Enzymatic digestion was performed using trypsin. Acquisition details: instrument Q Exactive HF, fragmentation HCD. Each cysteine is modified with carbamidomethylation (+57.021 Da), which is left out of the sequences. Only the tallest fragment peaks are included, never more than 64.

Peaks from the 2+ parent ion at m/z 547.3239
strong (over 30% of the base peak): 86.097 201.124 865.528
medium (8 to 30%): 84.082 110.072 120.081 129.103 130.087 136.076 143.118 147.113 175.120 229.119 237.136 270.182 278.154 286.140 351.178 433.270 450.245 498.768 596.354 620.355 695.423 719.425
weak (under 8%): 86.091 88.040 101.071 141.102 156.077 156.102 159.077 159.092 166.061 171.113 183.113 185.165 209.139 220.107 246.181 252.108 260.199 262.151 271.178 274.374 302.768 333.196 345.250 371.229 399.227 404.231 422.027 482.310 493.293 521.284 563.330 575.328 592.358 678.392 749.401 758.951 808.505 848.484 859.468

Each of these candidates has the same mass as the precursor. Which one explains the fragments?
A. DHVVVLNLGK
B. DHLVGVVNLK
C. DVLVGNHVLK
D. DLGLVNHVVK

D (DLGLVNHVVK).

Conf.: 99%
Fragment matches:
immonium K-NH3: 84.082
immonium L/I: 86.097
a1: 88.040
immonium H: 110.072
y1-H2O: 129.103
y1-NH3: 130.087
int. LG-CO: 143.118
y1: 147.113
int. LG: 171.113
a2: 201.124
int. HV-CO: 209.139
b2: 229.119
int. HV: 237.136
y2: 246.181
int. NH: 252.108
int. GLV: 270.182
b3: 286.140
y3: 345.250
int. VNH: 351.178
a4: 371.229
b4: 399.227
y8 2+: 433.270
int. VNHV: 450.245
y4: 482.310
y5: 596.354
y6-NH3: 678.392
y6: 695.423
b7: 749.401
y7: 808.505
y8: 865.528